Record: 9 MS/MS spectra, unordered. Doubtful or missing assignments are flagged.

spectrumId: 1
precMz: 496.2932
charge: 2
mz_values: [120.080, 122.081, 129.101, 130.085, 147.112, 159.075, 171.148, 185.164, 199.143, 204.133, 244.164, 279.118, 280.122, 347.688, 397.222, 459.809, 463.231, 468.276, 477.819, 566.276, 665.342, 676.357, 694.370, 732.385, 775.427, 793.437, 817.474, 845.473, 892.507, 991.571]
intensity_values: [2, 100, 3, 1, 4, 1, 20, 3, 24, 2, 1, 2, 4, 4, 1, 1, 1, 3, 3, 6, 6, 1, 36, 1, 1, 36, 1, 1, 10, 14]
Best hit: VVVPESVLK with a sodium ion in place of a proton (+21.982 Da) (unlocalised)
Confidence: strong, 90%
Next best: nothing close
Fragment matches:
m/z 694.370: y6
m/z 793.437: y7
m/z 199.143: b2
m/z 171.148: a2
m/z 991.571: parent
m/z 892.507: y8
m/z 347.688: y6^2
m/z 147.112: y1
m/z 129.101: y1-18
m/z 397.222: y7^2
m/z 817.474: a8
m/z 130.085: y1-17
m/z 845.473: b8
m/z 676.357: y6-18
m/z 775.427: y7-18
m/z 732.385: b7

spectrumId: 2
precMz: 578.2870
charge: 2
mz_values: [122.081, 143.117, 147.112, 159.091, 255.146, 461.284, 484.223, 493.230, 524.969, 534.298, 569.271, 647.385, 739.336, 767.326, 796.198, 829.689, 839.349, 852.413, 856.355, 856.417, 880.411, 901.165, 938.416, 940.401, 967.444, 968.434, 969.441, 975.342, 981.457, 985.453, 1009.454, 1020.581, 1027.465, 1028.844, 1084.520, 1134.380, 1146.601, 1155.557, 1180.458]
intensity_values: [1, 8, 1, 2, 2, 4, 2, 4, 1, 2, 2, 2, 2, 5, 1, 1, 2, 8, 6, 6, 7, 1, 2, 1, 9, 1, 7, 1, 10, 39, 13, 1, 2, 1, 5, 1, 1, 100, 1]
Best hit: AVENSPFLEK + a sodium ion in place of a proton (+21.982 Da) (site open)
Confidence: strong, 90%
Next best: nothing close
Fragment matches:
m/z 1155.557: parent
m/z 985.453: y8
m/z 1009.454: b9
m/z 981.457: a9
m/z 967.444: y8-18
m/z 143.117: a2
m/z 852.413: a8
m/z 880.411: b8
m/z 1084.520: y9
m/z 767.326: b7
m/z 493.230: y8^2
m/z 739.336: a7
m/z 569.271: parent-18^2
m/z 484.223: y8-18^2
m/z 147.112: y1
m/z 968.434: y8-17

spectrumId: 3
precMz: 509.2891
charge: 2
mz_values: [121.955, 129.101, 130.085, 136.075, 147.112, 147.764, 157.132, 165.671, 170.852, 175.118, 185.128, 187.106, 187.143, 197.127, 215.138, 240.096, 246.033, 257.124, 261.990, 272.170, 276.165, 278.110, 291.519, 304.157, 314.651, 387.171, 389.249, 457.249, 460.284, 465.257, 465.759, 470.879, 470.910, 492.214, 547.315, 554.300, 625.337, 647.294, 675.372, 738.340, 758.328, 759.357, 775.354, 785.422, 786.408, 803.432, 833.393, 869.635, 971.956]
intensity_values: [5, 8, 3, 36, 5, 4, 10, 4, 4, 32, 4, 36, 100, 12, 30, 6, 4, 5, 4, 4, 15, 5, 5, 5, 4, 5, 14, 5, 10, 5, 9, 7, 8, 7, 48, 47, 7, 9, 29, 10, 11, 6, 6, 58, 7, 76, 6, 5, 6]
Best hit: TIQQSALTR
Confidence: very strong, 99%
Next best: nothing close
Calculated monoisotopic mass: 1016.5615 Da | Termini: one end was not made by the enzyme
Fragment matches:
m/z 187.143: a2
m/z 803.432: y7
m/z 785.422: y7-18
m/z 547.315: y5
m/z 175.118: y1
m/z 215.138: b2
m/z 675.372: y6
m/z 276.165: y2
m/z 389.249: y3
m/z 197.127: b2-18
m/z 157.132: int AL-28
m/z 460.284: y4
m/z 786.408: y7-17
m/z 257.124: int QQ
m/z 185.128: int AL

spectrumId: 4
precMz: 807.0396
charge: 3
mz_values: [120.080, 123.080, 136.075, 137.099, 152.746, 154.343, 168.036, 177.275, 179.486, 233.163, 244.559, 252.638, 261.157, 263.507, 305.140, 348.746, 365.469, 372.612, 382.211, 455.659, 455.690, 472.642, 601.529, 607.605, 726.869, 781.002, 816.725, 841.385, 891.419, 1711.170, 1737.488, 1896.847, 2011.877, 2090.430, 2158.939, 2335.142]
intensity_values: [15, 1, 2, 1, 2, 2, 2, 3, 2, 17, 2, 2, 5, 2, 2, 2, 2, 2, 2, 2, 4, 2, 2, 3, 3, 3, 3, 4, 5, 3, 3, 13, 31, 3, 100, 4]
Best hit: not identified

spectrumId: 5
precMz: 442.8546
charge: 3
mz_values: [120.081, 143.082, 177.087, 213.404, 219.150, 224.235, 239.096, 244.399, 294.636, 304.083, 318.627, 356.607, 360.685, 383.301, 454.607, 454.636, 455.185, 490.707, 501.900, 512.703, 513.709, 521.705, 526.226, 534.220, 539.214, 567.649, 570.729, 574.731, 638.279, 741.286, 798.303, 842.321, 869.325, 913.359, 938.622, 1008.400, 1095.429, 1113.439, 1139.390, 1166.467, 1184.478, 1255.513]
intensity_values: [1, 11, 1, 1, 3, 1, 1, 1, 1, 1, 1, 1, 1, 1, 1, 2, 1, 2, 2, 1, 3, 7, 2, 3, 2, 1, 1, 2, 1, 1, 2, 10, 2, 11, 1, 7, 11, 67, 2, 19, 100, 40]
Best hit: AAAAEAATSEPAASA and a calcium ion in place of two protons (+37.947 Da), position not fixed by the fragments
Confidence: moderate, 80%
Next best: nothing close
Fragment matches:
m/z 1184.478: y13
m/z 1113.439: y12
m/z 1255.513: y14
m/z 1166.467: y13-18
m/z 143.082: b2
m/z 1095.429: y12-18
m/z 913.359: y10
m/z 842.321: y9
m/z 1008.400: b11
m/z 177.087: y2

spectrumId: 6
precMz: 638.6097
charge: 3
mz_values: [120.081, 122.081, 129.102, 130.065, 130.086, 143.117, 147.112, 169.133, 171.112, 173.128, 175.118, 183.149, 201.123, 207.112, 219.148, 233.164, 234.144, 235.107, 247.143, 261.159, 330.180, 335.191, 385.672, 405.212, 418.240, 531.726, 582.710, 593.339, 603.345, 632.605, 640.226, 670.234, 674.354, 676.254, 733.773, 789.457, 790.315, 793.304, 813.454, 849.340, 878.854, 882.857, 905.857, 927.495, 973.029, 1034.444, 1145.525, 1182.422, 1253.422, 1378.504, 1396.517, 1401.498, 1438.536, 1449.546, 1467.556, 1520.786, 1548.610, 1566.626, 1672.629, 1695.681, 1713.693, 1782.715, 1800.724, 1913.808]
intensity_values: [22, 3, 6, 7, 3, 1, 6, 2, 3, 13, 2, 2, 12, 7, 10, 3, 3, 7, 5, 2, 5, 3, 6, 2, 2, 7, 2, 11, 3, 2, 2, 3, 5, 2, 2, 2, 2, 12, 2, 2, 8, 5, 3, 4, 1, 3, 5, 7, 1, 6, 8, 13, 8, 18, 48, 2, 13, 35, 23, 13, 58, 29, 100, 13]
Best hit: LSFVAVDYEQEMETSK with a calcium ion in place of two protons (+37.947 Da); the site is not settled
Confidence: strong, 90%
Next best: nothing close
Fragment matches:
m/z 1800.724: y15
m/z 1713.693: y14
m/z 1467.556: y12
m/z 1566.626: y13
m/z 1782.715: y15-18
m/z 120.081: Imm-F
m/z 1449.546: y12-18
m/z 1548.610: y13-18
m/z 1695.681: y14-18
m/z 173.128: a2
m/z 1913.808: parent
m/z 201.123: b2
m/z 219.148: int FV-28
m/z 1396.517: y11
m/z 207.112: int SF-28
m/z 235.107: int SF
m/z 1182.422: y9
m/z 129.102: y1-18
m/z 147.112: y1
m/z 1378.504: y11-18
m/z 330.180: b3-18
m/z 247.143: int FV
m/z 130.086: y1-17
m/z 335.191: y3
m/z 234.144: y2
m/z 171.112: int VA
m/z 632.605: parent-18^3
m/z 405.212: int SFVA
m/z 640.226: y10-18^2
m/z 582.710: y9-18^2
m/z 143.117: int VA-28

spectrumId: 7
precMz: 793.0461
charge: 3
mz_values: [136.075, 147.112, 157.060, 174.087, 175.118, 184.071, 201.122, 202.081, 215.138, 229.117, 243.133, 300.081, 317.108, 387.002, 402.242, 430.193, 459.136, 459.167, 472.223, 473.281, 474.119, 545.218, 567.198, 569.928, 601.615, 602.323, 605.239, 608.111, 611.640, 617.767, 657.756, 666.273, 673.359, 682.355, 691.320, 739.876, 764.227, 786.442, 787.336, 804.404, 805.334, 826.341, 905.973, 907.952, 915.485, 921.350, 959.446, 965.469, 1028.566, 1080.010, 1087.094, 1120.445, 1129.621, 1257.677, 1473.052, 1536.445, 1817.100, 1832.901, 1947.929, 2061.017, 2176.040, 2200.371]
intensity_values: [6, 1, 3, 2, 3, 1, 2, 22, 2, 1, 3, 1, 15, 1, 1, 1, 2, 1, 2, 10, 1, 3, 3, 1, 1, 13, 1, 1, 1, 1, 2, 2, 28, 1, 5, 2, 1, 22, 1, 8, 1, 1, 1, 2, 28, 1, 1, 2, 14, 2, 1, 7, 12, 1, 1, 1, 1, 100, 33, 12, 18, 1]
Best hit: NSDIDPQEAQQTLEIAEANLR + a sodium ion in place of a proton (+21.982 Da) (site open)
Confidence: strong, 90%
Next best: nothing close
Fragment matches:
m/z 1832.901: y16
m/z 1947.929: y17
m/z 915.485: y8
m/z 673.359: y6
m/z 786.442: y7
m/z 202.081: b2
m/z 2176.040: y19
m/z 317.108: b3
m/z 1028.566: y9
m/z 602.323: y5
m/z 2061.017: y18
m/z 1129.621: y10
m/z 473.281: y4
m/z 804.404: y14^2
m/z 1120.445: b10
m/z 545.218: b5
m/z 243.133: int LE
m/z 175.118: y1
m/z 174.087: a2
m/z 965.469: y17-18^2
m/z 907.952: y16-18^2
m/z 201.122: int DI-28
m/z 1080.010: y19-17^2
m/z 215.138: int TL
m/z 184.071: b2-18
m/z 921.350: b8
m/z 1257.677: y11
m/z 430.193: b4
m/z 300.081: b3-17
m/z 402.242: y3
m/z 229.117: int DI

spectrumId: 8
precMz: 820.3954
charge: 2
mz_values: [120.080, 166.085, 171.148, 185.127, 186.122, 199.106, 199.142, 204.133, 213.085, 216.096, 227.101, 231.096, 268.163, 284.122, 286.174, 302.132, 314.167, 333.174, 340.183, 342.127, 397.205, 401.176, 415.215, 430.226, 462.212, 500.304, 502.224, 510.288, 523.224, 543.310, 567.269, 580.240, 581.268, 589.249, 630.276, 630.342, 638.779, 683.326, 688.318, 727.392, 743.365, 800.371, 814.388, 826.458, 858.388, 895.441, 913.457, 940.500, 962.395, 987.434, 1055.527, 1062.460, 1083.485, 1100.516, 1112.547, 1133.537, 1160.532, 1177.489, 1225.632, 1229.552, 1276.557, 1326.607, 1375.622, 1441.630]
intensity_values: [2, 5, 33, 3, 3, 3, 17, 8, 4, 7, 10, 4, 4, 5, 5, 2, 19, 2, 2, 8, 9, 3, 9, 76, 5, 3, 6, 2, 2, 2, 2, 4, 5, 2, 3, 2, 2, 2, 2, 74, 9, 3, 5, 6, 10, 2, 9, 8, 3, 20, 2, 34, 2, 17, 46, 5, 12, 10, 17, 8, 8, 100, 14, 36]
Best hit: not identified

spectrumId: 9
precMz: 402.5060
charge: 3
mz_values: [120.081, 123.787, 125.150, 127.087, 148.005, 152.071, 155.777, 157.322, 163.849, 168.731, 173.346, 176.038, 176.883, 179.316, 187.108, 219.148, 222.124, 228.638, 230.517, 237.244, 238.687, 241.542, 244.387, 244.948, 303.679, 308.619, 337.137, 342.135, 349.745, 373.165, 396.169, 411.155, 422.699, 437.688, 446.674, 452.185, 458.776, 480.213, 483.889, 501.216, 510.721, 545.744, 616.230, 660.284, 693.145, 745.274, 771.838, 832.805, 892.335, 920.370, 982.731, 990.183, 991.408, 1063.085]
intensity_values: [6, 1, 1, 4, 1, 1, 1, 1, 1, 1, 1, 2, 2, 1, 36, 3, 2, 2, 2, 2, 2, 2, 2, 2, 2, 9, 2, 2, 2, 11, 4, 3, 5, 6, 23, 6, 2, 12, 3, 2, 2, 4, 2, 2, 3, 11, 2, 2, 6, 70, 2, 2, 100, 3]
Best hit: unknown

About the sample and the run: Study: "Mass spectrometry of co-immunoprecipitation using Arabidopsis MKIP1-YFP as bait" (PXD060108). The sample is from Arabidopsis thaliana. Digestion protease: trypsin. Analysis was carried out on Q Exactive. These are deconvoluted peaks, so an ion of higher charge, the precursor included, can appear at its 1+ m/z.